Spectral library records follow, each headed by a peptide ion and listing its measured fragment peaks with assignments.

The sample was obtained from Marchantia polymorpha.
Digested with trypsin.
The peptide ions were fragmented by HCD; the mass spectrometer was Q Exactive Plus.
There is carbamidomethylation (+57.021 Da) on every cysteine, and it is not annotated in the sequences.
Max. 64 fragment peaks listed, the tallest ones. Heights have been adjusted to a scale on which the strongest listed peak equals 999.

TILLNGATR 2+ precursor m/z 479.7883
101.071 76
102.055 16
104.053 24
110.072 17
120.081 69
129.102 144
130.086 21
136.076 91
141.102 12
142.123 23
143.118 40
147.113 45
157.097 12
158.092 15 y1-17
159.113 103
171.113 20
175.119 97 y1
183.113 21
186.124 17
187.109 33
187.144 999 a2
199.180 97 int IL-28
201.123 157
207.113 16
212.103 22
214.086 19
215.139 414 b2
216.098 14
217.080 17
226.118 15
227.175 53 int IL
228.134 13 int LN
229.118 16
232.140 17
235.108 15
243.109 13 int NGA
259.140 14 y2-17
261.156 14
303.176 31
310.212 15 b3-18
328.222 97 b3
358.208 73
377.222 23
404.224 82 y4
414.185 22
416.261 40
501.240 32 y5-17
518.267 322 y5
529.348 18
547.284 13
564.772 17
595.797 17
604.306 16
605.340 87
614.328 17 y6-17
616.320 17
631.351 326 y6
643.390 45
727.417 28
730.308 17
744.435 764 y7
754.422 13
771.445 58
992.514 13
Confidence: 0.99

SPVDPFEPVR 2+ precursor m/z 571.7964
101.071 22
102.055 18 immonium E
120.081 46 immonium F
129.102 66
130.086 27
136.076 53
147.113 66
155.118 126
157.097 246 a2
169.133 97 int PV-28
175.119 121 y1
183.112 46
183.149 62
185.092 303 b2
185.165 60
197.129 79 int PV
201.123 188
203.121 155
205.116 127
211.108 31
211.144 37
213.160 31
215.102 25 int VD
229.118 172
231.116 246
233.111 161
266.149 68 b3-18
284.160 103 b3
310.177 46
312.155 151 int PVD
328.186 74
349.711 41
350.216 73
354.214 20 y3-17
371.238 114 y3
372.705 124 y6^2
398.240 140
398.741 348
399.186 235 b4
484.325 95
500.285 45 y4
528.280 108 y9^2
562.791 23 prec-18^2
579.329 31
601.368 20
602.367 24
644.357 57
647.352 54 y5
650.368 31
668.374 24
698.420 66
699.423 138
701.370 294
727.376 19 y6-17
744.403 999 y6
795.472 94
796.475 267
814.459 200
859.430 311 y7
909.567 47
910.560 31
911.569 38
913.527 124
958.498 118 y8
Confidence: 0.99